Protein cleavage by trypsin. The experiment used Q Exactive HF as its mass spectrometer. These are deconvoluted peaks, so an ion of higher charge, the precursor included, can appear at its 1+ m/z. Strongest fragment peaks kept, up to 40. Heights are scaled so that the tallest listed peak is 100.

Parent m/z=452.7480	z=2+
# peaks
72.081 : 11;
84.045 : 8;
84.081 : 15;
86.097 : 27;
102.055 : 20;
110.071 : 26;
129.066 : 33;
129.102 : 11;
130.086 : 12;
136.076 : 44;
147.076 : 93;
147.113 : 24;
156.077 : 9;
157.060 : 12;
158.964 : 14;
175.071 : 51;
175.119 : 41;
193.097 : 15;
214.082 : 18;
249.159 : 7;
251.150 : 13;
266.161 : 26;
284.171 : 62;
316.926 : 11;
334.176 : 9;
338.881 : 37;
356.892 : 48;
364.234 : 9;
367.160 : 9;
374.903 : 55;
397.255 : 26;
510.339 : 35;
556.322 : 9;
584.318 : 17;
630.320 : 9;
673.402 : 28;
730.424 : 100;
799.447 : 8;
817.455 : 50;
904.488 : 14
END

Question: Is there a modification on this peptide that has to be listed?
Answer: No, none.

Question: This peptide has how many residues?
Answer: It contains 8 residues.

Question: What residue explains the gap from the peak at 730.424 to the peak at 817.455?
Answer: Measured gap 87.031 versus residue mass 87.032: a match to serine (S).

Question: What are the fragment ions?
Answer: 147.113 y1 +K, 284.171 y2 +H, 397.255 y3 +L, 510.339 y4 +L, 673.402 y5 +Y, 730.424 y6 +G, 817.455 y7 +S, 175.071 b2 +SS, 129.102 y1-H2O, 130.086 y1-NH3, 266.161 y2-H2O, 799.447 y7-H2O, 157.060 b2-H2O, 214.082 b3-H2O, 147.076 a2, 904.488 p, 251.150 int. LH, 334.176 int. GYL, 364.234 int. LLH, 84.081 immonium K-NH3, 86.097 immonium L/I, 110.071 immonium H, 136.076 immonium Y

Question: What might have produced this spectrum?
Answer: SSGYLLHK
Posterior probability: 99%
Not ruled out: none close